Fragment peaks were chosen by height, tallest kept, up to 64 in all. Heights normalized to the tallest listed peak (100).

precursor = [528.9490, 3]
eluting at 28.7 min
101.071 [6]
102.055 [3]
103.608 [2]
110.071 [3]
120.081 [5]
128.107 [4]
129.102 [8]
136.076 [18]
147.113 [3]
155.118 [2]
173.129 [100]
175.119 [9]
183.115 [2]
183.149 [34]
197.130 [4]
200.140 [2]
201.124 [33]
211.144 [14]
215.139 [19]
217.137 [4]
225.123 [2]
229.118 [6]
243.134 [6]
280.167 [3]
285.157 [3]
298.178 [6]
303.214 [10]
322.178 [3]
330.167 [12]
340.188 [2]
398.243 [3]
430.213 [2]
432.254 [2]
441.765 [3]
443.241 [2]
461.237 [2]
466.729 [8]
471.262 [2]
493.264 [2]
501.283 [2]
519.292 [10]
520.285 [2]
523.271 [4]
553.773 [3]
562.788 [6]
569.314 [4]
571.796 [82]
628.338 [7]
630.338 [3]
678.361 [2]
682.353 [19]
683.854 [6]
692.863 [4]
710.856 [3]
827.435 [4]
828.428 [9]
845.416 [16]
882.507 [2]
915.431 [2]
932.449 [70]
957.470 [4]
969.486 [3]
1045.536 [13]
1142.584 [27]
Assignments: 175.119 y(1), 303.214 y(2), 432.254 y(3), 519.292 y(4), 682.353 y(5), 845.416 y(6), 932.449 y(7), 466.729 y(7)²⁺, 1045.536 y(8), 523.271 y(8)²⁺, 1142.584 y(9), 571.796 y(9)²⁺, 628.338 y(10)²⁺, 692.863 y(11)²⁺, 201.124 b(2), 330.167 b(3), 501.283 y(4)-H2O, 915.431 y(7)-NH3, 562.788 y(9)-H2O²⁺, 683.854 y(11)-H2O²⁺, 183.115 b(2)-H2O, 173.129 a(2), 183.149 internal LP-CO, 211.144 internal LP, 215.139 internal EL-CO, 225.123 internal EL-H2O, 229.118 internal VE, 243.134 internal EL, 280.167 internal PIS-H2O, 298.178 internal PIS, 322.178 internal ELP-H2O, 340.188 internal ELP, 461.237 internal PISY, 102.055 immonium E, 136.076 immonium Y
Top candidate: TVELPISYYSEKR (99%)
Theoretical neutral mass: 1583.8195 Da | Bonds covered: 11 of 12 | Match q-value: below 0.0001 | Protein match: Xenobiotic-transporting ATPase (Celly_2560, F0RIN3) | Position in protein: 134-146 | Protein's organism: Cellulophaga lytica | Observed mass: 1583.825 Da | Order not fixed by the main ion series: T1-V2

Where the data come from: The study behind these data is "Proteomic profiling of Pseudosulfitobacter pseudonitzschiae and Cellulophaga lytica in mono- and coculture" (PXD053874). The study covers Cellulophaga lytica and Pseudosulfitobacter pseudonitzschiae. Sample conditions: material: cells from agar colonies; medium: RMAR agar (1.2% agar). The digest was prepared with trypsin. Data were collected with HCD fragmentation on Orbitrap Exploris 480.